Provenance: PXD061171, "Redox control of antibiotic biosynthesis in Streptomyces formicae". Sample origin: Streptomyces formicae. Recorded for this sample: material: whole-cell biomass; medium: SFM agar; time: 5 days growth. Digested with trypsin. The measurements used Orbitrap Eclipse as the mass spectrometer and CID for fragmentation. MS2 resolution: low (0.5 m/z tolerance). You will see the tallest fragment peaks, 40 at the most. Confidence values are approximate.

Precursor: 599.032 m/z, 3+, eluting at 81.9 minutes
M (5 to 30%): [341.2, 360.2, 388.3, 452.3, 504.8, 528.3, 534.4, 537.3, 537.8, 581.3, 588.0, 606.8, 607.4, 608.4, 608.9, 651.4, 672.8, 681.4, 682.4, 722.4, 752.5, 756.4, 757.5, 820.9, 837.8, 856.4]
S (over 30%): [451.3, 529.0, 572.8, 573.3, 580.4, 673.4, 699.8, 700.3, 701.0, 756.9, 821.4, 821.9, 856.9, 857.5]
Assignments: 451.3 [y1], 580.4 [y2], 651.4 [y3], 722.4 [y4], 537.8 [b8 2+], 573.3 [b9 2+], 672.8 [b11 2+], 452.3 [y1 isotope]
ID: [+304.2071]-IAIAADTLAAEK[+304.2071] [fairly high, 90%]
Modifications: a TMTpro tag on the N-terminus and a TMTpro tag on K12
Chemical formula: C68[13C]14H141N15[15N]4O24
Calculated monoisotopic mass: 1794.0748 Da
Source protein: Secreted protein (KY5_7760c, A0A291QMJ3)
Position in protein: 86-97
Stretches of unproven order: I1-L8